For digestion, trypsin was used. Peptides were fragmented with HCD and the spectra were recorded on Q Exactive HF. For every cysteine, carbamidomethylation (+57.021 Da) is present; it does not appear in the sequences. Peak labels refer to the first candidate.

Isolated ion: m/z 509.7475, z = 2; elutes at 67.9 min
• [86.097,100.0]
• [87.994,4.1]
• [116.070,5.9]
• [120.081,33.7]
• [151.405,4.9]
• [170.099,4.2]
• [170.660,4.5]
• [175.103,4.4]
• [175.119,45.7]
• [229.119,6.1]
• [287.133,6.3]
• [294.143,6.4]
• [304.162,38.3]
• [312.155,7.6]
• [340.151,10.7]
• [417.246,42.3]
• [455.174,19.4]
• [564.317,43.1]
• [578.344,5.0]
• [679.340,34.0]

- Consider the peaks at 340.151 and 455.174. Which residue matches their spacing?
  Taking the difference yields 115.023, in agreement with aspartate (D), residue mass 115.027.

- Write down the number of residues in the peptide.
  8 residues in total.

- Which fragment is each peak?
  175.119 = y1 +R | 304.162 = y2 +E | 417.246 = y3 +L | 564.317 = y4 +F | 679.340 = y5 +D | 340.151 = b3 +[-17.0265]-QDL | 455.174 = b4 +D | 287.133 = y2-NH3 | 312.155 = a3 | 229.119 = internal-DL | 86.097 = imm. L/I | 120.081 = imm. F

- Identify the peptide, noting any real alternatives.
  [-17.0265]-QDLDFLER (prob. 0.99)

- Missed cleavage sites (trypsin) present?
  None were missed.